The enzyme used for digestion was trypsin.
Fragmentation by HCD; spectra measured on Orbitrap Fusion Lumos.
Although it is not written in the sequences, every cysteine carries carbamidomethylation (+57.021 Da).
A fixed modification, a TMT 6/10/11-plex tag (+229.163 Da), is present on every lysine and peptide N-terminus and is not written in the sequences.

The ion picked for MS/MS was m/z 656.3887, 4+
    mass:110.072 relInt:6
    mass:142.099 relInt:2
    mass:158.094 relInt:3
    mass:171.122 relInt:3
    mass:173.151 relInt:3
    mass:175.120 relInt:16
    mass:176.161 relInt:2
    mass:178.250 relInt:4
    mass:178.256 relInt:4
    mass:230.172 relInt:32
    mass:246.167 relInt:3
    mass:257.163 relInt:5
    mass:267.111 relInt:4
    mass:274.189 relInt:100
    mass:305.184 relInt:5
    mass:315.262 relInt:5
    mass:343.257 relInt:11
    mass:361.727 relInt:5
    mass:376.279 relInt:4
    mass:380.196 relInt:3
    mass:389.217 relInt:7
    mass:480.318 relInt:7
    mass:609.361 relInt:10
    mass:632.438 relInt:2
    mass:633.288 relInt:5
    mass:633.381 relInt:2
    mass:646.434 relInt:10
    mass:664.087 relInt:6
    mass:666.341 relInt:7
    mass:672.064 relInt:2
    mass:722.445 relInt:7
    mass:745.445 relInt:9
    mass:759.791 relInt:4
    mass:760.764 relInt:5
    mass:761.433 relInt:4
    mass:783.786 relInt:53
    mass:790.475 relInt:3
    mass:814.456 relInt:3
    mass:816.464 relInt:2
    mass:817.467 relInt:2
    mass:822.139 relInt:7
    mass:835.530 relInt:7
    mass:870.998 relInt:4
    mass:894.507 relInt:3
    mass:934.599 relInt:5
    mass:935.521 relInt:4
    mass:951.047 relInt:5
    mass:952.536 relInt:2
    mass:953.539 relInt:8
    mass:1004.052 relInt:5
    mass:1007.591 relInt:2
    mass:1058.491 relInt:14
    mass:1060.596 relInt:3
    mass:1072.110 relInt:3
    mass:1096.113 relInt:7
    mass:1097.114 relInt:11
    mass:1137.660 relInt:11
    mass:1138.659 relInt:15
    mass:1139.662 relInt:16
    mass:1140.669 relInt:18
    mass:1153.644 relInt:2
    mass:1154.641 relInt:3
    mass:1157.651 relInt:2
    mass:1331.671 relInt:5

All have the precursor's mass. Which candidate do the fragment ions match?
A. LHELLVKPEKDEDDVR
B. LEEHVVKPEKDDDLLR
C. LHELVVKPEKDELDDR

A. Series b and y, matched ions: 24 for A, 3 for B and 12 for C.

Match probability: 99%
Annotated peaks:
110.072 imm(H)
158.094 y1-17
175.120 y1
230.172 intact tag
257.163 y2-17
267.111 internal HE
274.189 y2
305.184 b3^2+
315.262 a1
343.257 b1
361.727 b4^2+
380.196 internal HEL
389.217 y3
480.318 b2
609.361 b3
633.288 y5
646.434 b7^2+
664.087 b11^3+
666.341 y9^2+
672.064 y13^3+
722.445 b4
745.445 b13^3+
760.764 y15^3+
783.786 b14^3+
835.530 b5
894.507 y11^2+
934.599 b6
951.047 y12^2+
1007.591 y13^2+
1072.110 y14^2+
1331.671 y9